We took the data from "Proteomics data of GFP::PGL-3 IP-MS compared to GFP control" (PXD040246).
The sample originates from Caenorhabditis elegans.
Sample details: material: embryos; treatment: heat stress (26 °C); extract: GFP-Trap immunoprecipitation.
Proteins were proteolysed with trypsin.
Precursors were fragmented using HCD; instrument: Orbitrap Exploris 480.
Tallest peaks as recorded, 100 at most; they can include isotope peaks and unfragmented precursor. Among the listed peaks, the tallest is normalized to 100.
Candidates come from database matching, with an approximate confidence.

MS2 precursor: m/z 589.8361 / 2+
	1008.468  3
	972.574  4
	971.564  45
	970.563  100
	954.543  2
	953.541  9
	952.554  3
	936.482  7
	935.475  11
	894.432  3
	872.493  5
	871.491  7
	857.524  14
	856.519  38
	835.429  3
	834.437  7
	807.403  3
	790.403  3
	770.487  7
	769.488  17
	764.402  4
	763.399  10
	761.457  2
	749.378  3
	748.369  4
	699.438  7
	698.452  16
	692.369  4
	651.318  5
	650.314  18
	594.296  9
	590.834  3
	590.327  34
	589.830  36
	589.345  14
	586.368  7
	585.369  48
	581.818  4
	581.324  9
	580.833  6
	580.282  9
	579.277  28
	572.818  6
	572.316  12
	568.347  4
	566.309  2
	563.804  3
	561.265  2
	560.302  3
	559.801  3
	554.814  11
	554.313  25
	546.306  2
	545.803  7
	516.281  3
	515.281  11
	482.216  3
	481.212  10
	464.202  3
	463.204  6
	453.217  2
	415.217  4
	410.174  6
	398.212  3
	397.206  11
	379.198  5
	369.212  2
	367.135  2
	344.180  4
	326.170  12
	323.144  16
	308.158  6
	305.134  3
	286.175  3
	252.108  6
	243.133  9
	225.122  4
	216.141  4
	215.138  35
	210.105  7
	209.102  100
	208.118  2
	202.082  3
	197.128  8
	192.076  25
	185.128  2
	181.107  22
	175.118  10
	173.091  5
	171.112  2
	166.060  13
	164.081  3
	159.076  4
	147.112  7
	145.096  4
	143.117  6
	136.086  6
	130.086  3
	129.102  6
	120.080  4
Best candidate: AHNSAIPITVR
Conf.: 99%
Other possibilities: n/a
Mods: none
Theoretical neutral mass: 1177.6568 Da
Matched intensity: 66%
Bond coverage: 7 of 10
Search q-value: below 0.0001
Source protein: DNA replication licensing factor mcm-5 (mcm-5, Q21902)
Position in protein: 625-635
Protein's organism: Caenorhabditis elegans
Order taken from the database: P7-V10
Fragment matches:
ion	m/z
SA internal	159.076
y1	175.118
a2	181.107
AI internal	185.128
IT-H2O internal	197.128
NS internal	202.082
b2	209.102
b2 M+1	210.105
IT internal	215.138
IT internal M+1	216.141
HN internal	252.108
b3-H2O	305.134
b3	323.144
SAIP internal	369.212
b4	410.174
a5	453.217
b5-H2O	463.204
b5	481.212
b5 M+1	482.216
y10-NH3^2+	545.803
y10-NH3^2+ M+1	546.306
y10^2+	554.313
y10^2+ M+1	554.814
y5-NH3	568.347
precursor-H2O^2+	580.833
precursor-NH3^2+	581.324
y5	585.369
y5 M+1	586.368
precursor^2+	589.830
precursor^2+ M+1	590.327
precursor^2+ M+2	590.834
b6	594.296
y6	698.452
y7	769.488
y7 M+1	770.487
y8	856.519
y8 M+1	857.524
y9-H2O	952.554
y9-NH3	953.541
y9-NH3 M+1	954.543
y9	970.563
y9 M+1	971.564
y9 M+2	972.574